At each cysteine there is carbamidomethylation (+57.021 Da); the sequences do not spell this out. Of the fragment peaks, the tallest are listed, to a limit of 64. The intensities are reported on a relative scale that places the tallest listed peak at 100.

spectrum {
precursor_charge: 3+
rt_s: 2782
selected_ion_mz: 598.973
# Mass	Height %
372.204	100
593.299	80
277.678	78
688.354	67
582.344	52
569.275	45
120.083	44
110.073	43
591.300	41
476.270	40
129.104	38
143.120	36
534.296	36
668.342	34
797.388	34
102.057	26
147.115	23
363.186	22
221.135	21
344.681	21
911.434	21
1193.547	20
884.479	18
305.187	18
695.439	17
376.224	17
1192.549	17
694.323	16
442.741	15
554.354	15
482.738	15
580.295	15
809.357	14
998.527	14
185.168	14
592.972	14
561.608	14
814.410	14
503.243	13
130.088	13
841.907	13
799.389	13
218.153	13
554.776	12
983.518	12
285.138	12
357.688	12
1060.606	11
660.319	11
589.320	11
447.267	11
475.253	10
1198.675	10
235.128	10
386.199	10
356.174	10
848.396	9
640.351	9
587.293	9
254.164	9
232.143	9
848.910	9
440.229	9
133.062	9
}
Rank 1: RPGEEVENLT[-18.0106]PDIMGR
Confidence: 90%
Also possible: n/a
Elemental formula: C75H123N23O26S; Matched intensity: 39%; Bonds covered: 12 of 15; Protein match: Arginine deiminase (arcA, A0AAW9JM70); Location: 21-36; Organism: Carnobacterium maltaromaticum; Order not shown by the fragments: R1-P2, G3-E4, G15-R16
Fragment assignments: 232.143 (y_2) | 363.186 (y_3) | 476.270 (y_4) | 591.300 (y_5) | 688.354 (y_6) | 344.681 (y_6^2) | 386.199 (y_7^2) | 884.479 (y_8) | 442.741 (y_8^2) | 998.527 (y_9) | 254.164 (b_2) | 440.229 (b_4) | 569.275 (b_5) | 285.138 (b_5^2) | 668.342 (b_6) | 797.388 (b_7) | 911.434 (b_8) | 660.319 (b_12^2) | 640.351 (a_6) | 592.972 (prec-18^3) | 593.299 (prec-17^3) | 102.057 (Imm-E)

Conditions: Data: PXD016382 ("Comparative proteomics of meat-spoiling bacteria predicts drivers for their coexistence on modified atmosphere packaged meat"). The sample: material: bacterial cells; medium: meat simulation medium; time: exponential growth phase. Peptides were generated by digestion with trypsin. These are HCD spectra acquired on Q Exactive HF-X.